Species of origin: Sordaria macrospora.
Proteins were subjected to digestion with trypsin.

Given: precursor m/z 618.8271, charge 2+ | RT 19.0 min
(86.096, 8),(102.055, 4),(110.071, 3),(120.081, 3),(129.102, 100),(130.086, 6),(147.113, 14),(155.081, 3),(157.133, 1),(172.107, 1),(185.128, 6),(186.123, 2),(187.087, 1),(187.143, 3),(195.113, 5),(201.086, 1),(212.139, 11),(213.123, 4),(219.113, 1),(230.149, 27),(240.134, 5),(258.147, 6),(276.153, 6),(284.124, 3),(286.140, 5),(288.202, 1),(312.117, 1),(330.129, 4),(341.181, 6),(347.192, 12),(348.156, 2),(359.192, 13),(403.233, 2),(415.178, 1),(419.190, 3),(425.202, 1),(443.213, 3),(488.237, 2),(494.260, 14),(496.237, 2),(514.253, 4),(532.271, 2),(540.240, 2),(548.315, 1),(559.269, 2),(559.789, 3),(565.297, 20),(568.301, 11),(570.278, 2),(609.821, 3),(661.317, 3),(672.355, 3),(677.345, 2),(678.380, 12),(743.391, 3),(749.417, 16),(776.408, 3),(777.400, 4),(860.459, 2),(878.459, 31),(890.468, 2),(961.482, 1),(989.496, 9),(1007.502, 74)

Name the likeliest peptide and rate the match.
1) TKEEAIAFAEK (confidence 0.99)

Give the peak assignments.
Imm-L/I 86.096; Imm-E 102.055; Imm-F 120.081; y1-H2O 129.102; y1-NH3 130.086; y1 147.113; int(AI-CO) 157.133; int(AI) 185.128; int(EA) 201.086; b2-H2O 212.139; b2-NH3 213.123; int(AF) 219.113; b2 230.149; y2-H2O 258.147; y2 276.153; int(EEA-H2O) 312.117; int(EEA) 330.129; b3-H2O 341.181; y3 347.192; int(FAE) 348.156; b3 359.192; int(AIAF) 403.233; int(AFAE) 419.190; int(EEAI) 443.213; b4 488.237; y4 494.260; b5 559.269; y10-NH3++ 559.789; y5 565.297; y10++ 568.301; precursor-H2O++ 609.821; b6 672.355; y6 678.380; b7 743.391; y7 749.417; y8 878.459; b8 890.468; y9-H2O 989.496; y9 1007.502

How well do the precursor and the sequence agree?
Theory gives m/z 618.8272; the error is then -0.1 ppm.

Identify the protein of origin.
NADH dehydrogenase [ubiquinone] iron-sulfur protein 4, mitochondrial (SMACR_07180, A0A8S8ZTN7), residues 169 to 179.

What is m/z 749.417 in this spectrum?
Assignment for m/z 749.417: y7, i.e. the last 7 residues (AIAFAEK), charge 1+.

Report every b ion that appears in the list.
b2, b3, b4, b5, b6, b7 and b8.